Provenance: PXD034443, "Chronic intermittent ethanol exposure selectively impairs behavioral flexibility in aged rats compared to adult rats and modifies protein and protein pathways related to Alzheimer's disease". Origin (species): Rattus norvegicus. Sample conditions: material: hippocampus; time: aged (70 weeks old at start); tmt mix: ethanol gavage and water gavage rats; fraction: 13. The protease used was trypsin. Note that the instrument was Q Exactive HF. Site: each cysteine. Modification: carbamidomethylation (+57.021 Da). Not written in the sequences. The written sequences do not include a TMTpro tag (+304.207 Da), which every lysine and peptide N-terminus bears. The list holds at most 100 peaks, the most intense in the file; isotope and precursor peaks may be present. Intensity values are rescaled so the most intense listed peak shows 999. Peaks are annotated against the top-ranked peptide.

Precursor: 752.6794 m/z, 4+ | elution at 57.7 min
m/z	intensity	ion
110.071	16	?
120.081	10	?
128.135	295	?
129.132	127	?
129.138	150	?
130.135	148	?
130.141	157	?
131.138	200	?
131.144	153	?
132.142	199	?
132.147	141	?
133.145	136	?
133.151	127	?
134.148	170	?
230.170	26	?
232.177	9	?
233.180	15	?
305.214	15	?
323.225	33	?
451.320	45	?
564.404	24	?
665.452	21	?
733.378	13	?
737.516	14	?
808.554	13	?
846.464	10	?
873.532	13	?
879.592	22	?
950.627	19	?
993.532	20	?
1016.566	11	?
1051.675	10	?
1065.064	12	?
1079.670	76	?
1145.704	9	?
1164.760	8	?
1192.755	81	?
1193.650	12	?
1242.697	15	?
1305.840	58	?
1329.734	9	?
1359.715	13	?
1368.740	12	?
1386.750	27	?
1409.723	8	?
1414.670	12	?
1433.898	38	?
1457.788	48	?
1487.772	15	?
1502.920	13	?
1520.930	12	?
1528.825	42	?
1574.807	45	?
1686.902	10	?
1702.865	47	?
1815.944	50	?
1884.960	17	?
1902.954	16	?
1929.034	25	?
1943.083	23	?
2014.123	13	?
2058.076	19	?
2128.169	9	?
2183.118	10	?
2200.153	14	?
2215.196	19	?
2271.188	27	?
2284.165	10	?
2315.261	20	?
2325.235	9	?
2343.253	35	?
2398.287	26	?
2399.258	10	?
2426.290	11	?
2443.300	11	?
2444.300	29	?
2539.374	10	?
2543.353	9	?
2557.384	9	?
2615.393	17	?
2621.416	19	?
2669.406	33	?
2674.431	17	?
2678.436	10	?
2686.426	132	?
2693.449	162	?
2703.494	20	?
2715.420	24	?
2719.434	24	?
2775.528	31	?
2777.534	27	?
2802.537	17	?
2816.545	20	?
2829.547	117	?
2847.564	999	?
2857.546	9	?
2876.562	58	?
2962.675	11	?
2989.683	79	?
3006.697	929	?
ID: no confident match